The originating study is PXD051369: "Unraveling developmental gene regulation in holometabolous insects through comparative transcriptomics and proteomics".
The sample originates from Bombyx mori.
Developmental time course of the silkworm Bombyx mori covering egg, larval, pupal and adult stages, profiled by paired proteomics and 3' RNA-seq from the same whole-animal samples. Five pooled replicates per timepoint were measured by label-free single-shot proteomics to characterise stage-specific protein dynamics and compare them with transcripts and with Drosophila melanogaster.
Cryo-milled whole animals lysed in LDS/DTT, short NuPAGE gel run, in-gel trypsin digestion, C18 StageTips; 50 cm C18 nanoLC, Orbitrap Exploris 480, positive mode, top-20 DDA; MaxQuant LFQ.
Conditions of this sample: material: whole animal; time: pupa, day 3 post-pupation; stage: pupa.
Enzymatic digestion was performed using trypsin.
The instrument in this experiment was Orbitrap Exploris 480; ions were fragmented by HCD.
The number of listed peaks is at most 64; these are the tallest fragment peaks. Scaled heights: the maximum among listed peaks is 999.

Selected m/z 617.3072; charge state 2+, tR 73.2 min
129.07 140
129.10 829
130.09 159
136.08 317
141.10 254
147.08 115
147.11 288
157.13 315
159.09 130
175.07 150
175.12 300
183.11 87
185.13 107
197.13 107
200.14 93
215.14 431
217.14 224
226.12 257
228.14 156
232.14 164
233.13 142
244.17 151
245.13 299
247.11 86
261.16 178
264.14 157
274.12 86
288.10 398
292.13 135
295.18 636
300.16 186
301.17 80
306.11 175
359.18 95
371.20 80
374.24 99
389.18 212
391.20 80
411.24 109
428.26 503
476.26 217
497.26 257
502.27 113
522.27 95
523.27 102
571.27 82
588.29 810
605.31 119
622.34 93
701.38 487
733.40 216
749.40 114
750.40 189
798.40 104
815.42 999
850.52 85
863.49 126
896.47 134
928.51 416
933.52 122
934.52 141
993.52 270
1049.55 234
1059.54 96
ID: SSMLNIC(+57.02)PVGR - 99%
Intensity explained: 35%; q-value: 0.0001; Protein match: Phosphomannomutase (101737280, A0A8R2AK13); Position in protein: 126-136; Organism: Bombyx mori; Neutral mass: 1232.600 Da
Fragment ions: 147.08 [a2], 175.07 [b2], 175.12 [y1], 232.14 [y2], 288.10 [b3-H2O], 306.11 [b3], 359.18 [int(MLN)], 411.24 [y4-NH3], 428.26 [y4], 571.27 [y5-NH3], 588.29 [y5], 701.38 [y6], 798.40 [y7-NH3], 815.42 [y7], 928.51 [y8], 1059.54 [y9]